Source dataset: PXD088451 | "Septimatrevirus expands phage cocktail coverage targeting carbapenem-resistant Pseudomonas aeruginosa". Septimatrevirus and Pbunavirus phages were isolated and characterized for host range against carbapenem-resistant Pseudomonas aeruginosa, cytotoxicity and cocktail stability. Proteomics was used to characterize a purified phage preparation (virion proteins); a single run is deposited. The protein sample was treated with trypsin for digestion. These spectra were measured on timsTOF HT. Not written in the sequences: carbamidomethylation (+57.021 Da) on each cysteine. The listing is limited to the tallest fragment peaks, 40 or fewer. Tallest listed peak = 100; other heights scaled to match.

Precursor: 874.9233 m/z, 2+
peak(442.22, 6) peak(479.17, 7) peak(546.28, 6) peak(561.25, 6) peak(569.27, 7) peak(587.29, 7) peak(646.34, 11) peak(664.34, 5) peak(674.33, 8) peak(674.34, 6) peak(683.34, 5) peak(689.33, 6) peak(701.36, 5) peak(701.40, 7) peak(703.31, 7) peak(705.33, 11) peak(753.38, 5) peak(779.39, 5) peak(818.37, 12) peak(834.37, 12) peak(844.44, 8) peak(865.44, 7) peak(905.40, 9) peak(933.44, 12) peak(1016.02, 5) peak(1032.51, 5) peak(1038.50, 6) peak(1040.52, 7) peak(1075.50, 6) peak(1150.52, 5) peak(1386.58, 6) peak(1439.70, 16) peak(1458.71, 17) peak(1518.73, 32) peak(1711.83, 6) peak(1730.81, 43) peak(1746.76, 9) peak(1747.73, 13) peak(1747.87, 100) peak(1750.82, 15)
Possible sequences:
  MVLCGLGLSEEQADAR, 90%
Elemental formula: C71H121N21O26S2; Precursor mass error: +5.0 ppm; Intensity explained: 22%; Backbone bonds with an ion: 7 of 15; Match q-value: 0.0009; Residues the ladder does not order: M1-V2, C4-G5, G7-L8, E11-R16
Ions assigned: 561.25 is b5, 646.34 is a6, 674.34 is b6, 689.33 is y6, 703.31 is y13²⁺, 818.37 is y7, 844.44 is b8, 905.40 is y8, 1075.50 is y10, 1518.73 is y14